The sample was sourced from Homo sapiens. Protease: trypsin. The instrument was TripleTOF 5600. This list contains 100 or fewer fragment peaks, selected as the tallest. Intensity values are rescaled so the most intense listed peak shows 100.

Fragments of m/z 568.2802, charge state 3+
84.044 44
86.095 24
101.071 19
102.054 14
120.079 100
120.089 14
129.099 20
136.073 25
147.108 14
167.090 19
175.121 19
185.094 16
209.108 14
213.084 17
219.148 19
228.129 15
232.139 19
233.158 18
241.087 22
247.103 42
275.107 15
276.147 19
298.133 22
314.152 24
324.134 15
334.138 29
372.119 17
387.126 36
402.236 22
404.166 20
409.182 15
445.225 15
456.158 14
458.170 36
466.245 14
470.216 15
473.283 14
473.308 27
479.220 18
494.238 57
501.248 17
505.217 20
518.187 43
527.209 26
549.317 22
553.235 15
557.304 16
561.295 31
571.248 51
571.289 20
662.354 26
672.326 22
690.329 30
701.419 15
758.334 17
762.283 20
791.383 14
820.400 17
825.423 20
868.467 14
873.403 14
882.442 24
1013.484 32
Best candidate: RSSYPVMGFEFQVR
Probability: 90%
Chemical formula: C77H115N21O21S | Calculated mass: 1701.8297 Da | Precursor error: -6.4 ppm | Intensity explained: 30% | Backbone bonds with an ion: 6 of 13 | Source protein: WD repeat and FYVE domain-containing protein 1 (WDFY1, Q8IWB7) | Residues the ladder does not order: R1-Y4, P5-V6, F9-E10, F11-V13
Identified fragments:
120.08 imm F
494.24 b4
84.04 imm E-H2O
1013.48 y8
334.14 int(GFE)
136.07 imm Y
314.15 b3-NH3
882.44 y7
549.32 y4
825.42 y6
101.07 imm Q
175.12 y1
466.25 a4
102.05 imm E